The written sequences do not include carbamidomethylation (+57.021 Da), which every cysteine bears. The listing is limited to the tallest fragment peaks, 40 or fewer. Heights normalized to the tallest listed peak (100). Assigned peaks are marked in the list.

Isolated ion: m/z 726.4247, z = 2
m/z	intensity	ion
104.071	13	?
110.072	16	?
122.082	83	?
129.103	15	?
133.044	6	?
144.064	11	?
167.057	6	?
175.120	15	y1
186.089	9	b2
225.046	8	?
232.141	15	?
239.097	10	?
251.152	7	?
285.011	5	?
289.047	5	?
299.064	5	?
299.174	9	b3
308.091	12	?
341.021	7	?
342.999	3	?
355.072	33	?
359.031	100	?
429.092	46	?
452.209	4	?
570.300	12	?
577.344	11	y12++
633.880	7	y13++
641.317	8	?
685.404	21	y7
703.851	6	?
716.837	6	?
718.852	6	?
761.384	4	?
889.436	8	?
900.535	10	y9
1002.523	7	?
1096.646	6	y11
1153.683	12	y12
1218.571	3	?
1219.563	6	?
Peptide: NALGPVSKPIGAATR
Confidence: 90%
Chemical formula: C63H110N20O19
Share of listed intensity explained: 17%
Bond coverage: 6 of 14
From protein: Microtubule-binding protein, putative (8051589, B7PPL3)
Protein's organism: Ixodes scapularis

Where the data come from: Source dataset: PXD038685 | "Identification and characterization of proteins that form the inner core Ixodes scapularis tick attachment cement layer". The study's record names Ixodes scapularis and Oryctolagus cuniculus. Experimental condition: extract: urea protein extract, trypsin digest. Cleavage enzyme: trypsin. These spectra were measured on Q Exactive HF.